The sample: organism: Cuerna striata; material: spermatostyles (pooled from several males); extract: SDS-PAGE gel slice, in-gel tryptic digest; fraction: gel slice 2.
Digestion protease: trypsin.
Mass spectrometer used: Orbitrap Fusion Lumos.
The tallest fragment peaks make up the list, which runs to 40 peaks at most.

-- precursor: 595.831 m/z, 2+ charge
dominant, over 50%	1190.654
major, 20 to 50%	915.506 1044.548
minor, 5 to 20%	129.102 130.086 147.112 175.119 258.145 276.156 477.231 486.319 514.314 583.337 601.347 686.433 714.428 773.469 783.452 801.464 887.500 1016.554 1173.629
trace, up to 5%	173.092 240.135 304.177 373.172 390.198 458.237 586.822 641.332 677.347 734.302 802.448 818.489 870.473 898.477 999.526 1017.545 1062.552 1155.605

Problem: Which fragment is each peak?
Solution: y1 at 147.112, y2 at 276.156, y3 at 390.198, y4 at 477.231, y6 at 677.347, b2 at 304.177, b4 at 514.314, b5 at 601.347, b6 at 714.428, b7 at 801.464, b8 at 915.506, b9 at 1044.548, y1-H2O at 129.102, y1-NH3 at 130.086, y2-H2O at 258.145, y3-NH3 at 373.172, b5-H2O at 583.337, b7-H2O at 783.452, b8-NH3 at 898.477, a4 at 486.319, a6 at 686.433, a7 at 773.469, a9 at 1016.554, precursor-H2O++ at 586.822, precursor at 1190.654

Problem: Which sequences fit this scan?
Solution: RFPISLSNEK
Conf.: secure
Lower-ranked matches: -